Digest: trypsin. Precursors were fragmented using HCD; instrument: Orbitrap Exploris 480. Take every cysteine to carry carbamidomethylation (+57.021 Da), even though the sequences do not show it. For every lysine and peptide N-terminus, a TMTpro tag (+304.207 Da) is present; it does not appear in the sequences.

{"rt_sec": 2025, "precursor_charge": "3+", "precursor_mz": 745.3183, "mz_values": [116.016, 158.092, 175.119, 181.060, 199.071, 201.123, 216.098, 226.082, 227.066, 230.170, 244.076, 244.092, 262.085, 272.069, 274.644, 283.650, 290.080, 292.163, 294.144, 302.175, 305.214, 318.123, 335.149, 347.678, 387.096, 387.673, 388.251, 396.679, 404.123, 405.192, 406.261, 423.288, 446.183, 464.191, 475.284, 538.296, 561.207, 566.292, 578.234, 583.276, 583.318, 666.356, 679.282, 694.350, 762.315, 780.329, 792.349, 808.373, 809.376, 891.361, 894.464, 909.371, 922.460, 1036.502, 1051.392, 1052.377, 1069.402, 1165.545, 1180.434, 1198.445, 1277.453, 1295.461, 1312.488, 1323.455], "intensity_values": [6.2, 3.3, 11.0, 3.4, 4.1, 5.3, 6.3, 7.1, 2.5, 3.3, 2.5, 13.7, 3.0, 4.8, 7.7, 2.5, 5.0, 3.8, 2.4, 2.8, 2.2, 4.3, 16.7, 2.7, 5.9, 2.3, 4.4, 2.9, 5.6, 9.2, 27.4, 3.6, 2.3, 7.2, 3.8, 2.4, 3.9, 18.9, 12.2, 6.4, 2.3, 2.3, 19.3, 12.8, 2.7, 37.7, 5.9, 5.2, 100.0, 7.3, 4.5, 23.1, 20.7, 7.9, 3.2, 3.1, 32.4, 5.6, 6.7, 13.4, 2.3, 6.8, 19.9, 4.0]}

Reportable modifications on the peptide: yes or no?
Nope.

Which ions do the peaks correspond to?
{"b4": 809.376, "y6": 780.329, "y8": 1069.402, "b1": 406.261, "y7": 909.371, "b5": 922.460, "y10": 1312.488, "y5": 679.282, "b2": 566.292, "y2": 335.149, "internal QD": 244.092, "y9": 1198.445, "b3": 694.350, "y4": 578.234, "y1": 175.119, "b6": 1036.502, "y7-H2O": 891.361, "y3": 464.191, "y10-NH3": 1295.461, "y9-H2O": 1180.434, "internal TN": 216.098, "b4-NH3": 792.349, "internal CQD": 404.123, "b7": 1165.545, "internal EC": 290.080, "internal EC-H2O": 272.069, "a5": 894.464, "y2-NH3": 318.123, "y4-NH3": 561.207, "y1-NH3": 158.092, "y8-H2O": 1051.392, "y8-NH3": 1052.377, "internal EC-CO": 262.085, "y6-H2O": 762.315, "a2": 538.296, "y3-H2O": 446.183, "a3": 666.356, "tag ion": 305.214}

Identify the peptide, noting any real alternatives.
  TCQDINECETTNECR (99%)

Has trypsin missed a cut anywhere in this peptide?
It has none.

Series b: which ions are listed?
b1, b2, b3, b4, b5, b6 and b7.

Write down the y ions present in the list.
y1, y2, y3, y4, y5, y6, y7, y8, y9 and y10.

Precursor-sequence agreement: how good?
A theoretical m/z of 745.3196 puts the error at -1.8 ppm.